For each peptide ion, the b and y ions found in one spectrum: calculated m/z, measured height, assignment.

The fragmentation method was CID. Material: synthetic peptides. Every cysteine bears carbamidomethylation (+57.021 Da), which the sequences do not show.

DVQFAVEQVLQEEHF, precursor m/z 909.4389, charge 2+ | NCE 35
```text
* 303.15/13 (y2)
* 343.16/4 (b3)
* 432.19/8 (y3)
* 451.22/1 (y7²⁺)
* 490.23/9 (b4)
* 515.25/2 (y8²⁺)
* 561.23/68 (y4)
* 561.27/68 (b5)
* 629.31/2 (y10²⁺)
* 660.34/29 (b6)
* 664.83/2 (y11²⁺)
* 689.29/69 (y5)
* 738.36/3 (y12²⁺)
* 789.38/24 (b7)
* 802.37/74 (y6)
* 802.39/74 (y13²⁺)
* 826.90/19 (b14²⁺)
* 851.93/7 (y14²⁺)
* 901.44/13 (y7)
* 917.44/6 (b8)
* 1016.50/88 (b9)
* 1029.50/25 (y8)
* 1129.59/100 (b10)
* 1158.54/52 (y9)
* 1257.61/61 (y10)
* 1257.65/61 (b11)
* 1328.65/14 (y11)
* 1386.69/15 (b12)
* 1475.72/10 (y12)
* 1515.73/21 (b13)
* 1603.78/1 (y13)
* 1652.79/1 (b14)
```

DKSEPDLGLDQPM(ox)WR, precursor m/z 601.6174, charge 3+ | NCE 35
```text
* 175.12/8 (y1)
* 181.10/1 (y2²⁺)
* 244.13/19 (b2)
* 279.13/1 (b5²⁺)
* 303.15/71 (y4²⁺)
* 331.16/3 (b3)
* 336.65/1 (b6²⁺)
* 361.20/31 (y2)
* 367.18/18 (y5²⁺)
* 393.19/8 (b7²⁺)
* 421.70/13 (b8²⁺)
* 424.69/29 (y6²⁺)
* 460.20/73 (b4)
* 478.24/96 (b9²⁺)
* 481.23/26 (y7²⁺)
* 508.23/14 (y3)
* 509.74/35 (y8²⁺)
* 535.75/46 (b10²⁺)
* 557.26/25 (b5)
* 566.28/21 (y9²⁺)
* 605.29/15 (y4)
* 623.80/3 (y10²⁺)
* 648.31/16 (b12²⁺)
* 672.28/89 (b6)
* 672.32/89 (y11²⁺)
* 721.83/25 (b13²⁺)
* 733.35/62 (y5)
* 736.85/3 (y12²⁺)
* 780.36/29 (y13²⁺)
* 785.37/52 (b7)
* 814.87/38 (b14²⁺)
* 842.39/68 (b8)
* 844.41/8 (y14²⁺)
* 848.37/100 (y6)
* 955.47/49 (b9)
* 961.46/6 (y7)
* 1018.48/7 (y8)
* 1070.50/22 (b10)
* 1198.56/26 (b11)
* 1246.59/1 (y10)
* 1343.64/1 (y11)
```

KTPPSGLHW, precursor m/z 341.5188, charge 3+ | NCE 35
```text
* 164.10/1 (b3²⁺)
* 205.10/100 (y1)
* 212.63/21 (b4²⁺)
* 228.12/8 (y3²⁺)
* 230.15/28 (b2)
* 256.15/33 (b5²⁺)
* 256.63/33 (y4²⁺)
* 284.66/7 (b6²⁺)
* 300.15/5 (y5²⁺)
* 327.20/46 (b3)
* 341.20/1 (b7²⁺)
* 342.16/5 (y2)
* 348.68/1 (y6²⁺)
* 397.20/13 (y7²⁺)
* 409.73/36 (b8²⁺)
* 424.26/6 (b4)
* 447.73/29 (y8²⁺)
* 455.24/24 (y3)
* 511.29/12 (b5)
* 512.26/50 (y4)
* 568.31/3 (b6)
* 599.29/14 (y5)
* 681.39/1 (b7)
* 696.35/1 (y6)
```

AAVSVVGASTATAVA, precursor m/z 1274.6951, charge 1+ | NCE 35
```text
* 428.25/1 (b5)
* 432.25/1 (y5)
* 527.32/1 (b6)
* 584.34/1 (b7)
* 620.33/1 (y7)
* 655.38/5 (b8)
* 691.36/1 (y8)
* 742.41/2 (b9)
* 748.38/2 (y9)
* 843.46/2 (b10)
* 847.45/1 (y10)
* 914.49/8 (b11)
* 946.52/1 (y11)
* 1015.54/10 (b12)
* 1033.55/1 (y12)
* 1086.58/33 (b13)
* 1132.62/1 (y13)
* 1185.65/100 (b14)
* 1203.66/4 (y14)
```

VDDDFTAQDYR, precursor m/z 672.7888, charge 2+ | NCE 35
```text
* 215.10/6 (b2)
* 330.13/7 (b3)
* 338.18/46 (y2)
* 377.18/1 (y6²⁺)
* 445.16/16 (b4)
* 450.71/2 (y7²⁺)
* 453.21/30 (y3)
* 508.23/1 (y8²⁺)
* 565.74/6 (y9²⁺)
* 581.27/47 (y4)
* 592.22/28 (b5)
* 623.25/4 (y10²⁺)
* 652.30/65 (y5)
* 693.27/10 (b6)
* 753.35/100 (y6)
* 764.31/15 (b7)
* 892.37/15 (b8)
* 900.42/33 (y7)
* 1007.40/28 (b9)
* 1015.45/13 (y8)
* 1130.47/24 (y9)
* 1170.46/5 (b10)
* 1245.50/5 (y10)
```

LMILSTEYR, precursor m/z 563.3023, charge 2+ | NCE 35
```text
* 175.12/1 (y1)
* 245.13/45 (b2)
* 284.64/1 (y4²⁺)
* 328.16/1 (y5²⁺)
* 338.18/13 (y2)
* 358.22/40 (b3)
* 384.70/1 (y6²⁺)
* 441.24/16 (y7²⁺)
* 467.22/9 (y3)
* 471.30/31 (b4)
* 506.76/3 (y8²⁺)
* 558.33/1 (b5)
* 568.27/17 (y4)
* 655.30/84 (y5)
* 659.38/3 (b6)
* 768.39/74 (y6)
* 788.42/5 (b7)
* 881.47/100 (y7)
* 951.49/2 (b8)
* 1012.51/3 (y8)
```

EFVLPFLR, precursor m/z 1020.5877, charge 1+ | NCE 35
```text
* 376.19/6 (b3)
* 435.27/1 (y3)
* 489.27/2 (b4)
* 532.32/20 (y4)
* 586.32/1 (b5)
* 645.41/9 (y5)
* 733.39/4 (b6)
* 744.48/4 (y6)
* 846.48/2 (b7)
* 891.55/100 (y7)
```

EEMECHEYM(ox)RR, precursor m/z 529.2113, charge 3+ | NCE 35
```text
* 166.11/1 (y2²⁺)
* 175.12/1 (y1)
* 239.63/1 (y3²⁺)
* 259.09/5 (b2)
* 321.16/20 (y4²⁺)
* 331.22/1 (y2)
* 385.68/12 (y5²⁺)
* 390.13/1 (b3)
* 454.21/20 (y6²⁺)
* 473.16/4 (b7²⁺)
* 534.23/50 (y7²⁺)
* 598.75/60 (y8²⁺)
* 628.21/1 (b9²⁺)
* 641.32/1 (y4)
* 664.27/100 (y9²⁺)
* 679.21/1 (b5)
* 706.26/3 (b10²⁺)
* 728.79/5 (y10²⁺)
* 770.36/1 (y5)
* 816.27/1 (b6)
* 945.31/1 (b7)
```

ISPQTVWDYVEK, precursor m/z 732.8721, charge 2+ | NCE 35
```text
* 276.16/1 (y2)
* 298.18/1 (b3)
* 375.22/1 (y3)
* 420.20/1 (y6²⁺)
* 426.23/1 (b4)
* 520.26/1 (y8²⁺)
* 527.28/1 (b5)
* 538.29/2 (y4)
* 584.29/1 (y9²⁺)
* 626.35/4 (b6)
* 632.81/100 (y10²⁺)
* 653.31/2 (y5)
* 676.33/4 (y11²⁺)
* 812.43/1 (b7)
* 839.39/9 (y6)
* 927.46/1 (b8)
* 938.46/2 (y7)
* 1039.51/3 (y8)
* 1090.52/1 (b9)
* 1167.57/1 (y9)
* 1189.59/1 (b10)
* 1264.62/2 (y10)
* 1318.63/1 (b11)
* 1351.65/1 (y11)
```

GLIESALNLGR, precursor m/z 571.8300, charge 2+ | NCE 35
```text
* 171.11/3 (b2)
* 175.12/18 (y1)
* 232.14/33 (y2)
* 284.20/24 (b3)
* 322.20/1 (y6²⁺)
* 345.22/36 (y3)
* 365.71/1 (y7²⁺)
* 413.24/29 (b4)
* 430.24/7 (y8²⁺)
* 459.27/100 (y4)
* 486.78/93 (y9²⁺)
* 500.27/23 (b5)
* 543.32/24 (y10²⁺)
* 571.31/1 (b6)
* 572.35/1 (y5)
* 643.39/45 (y6)
* 684.39/61 (b7)
* 730.42/84 (y7)
* 798.44/20 (b8)
* 859.46/83 (y8)
* 911.52/25 (b9)
* 968.54/47 (b10)
* 972.55/9 (y9)
* 1085.63/1 (y10)
```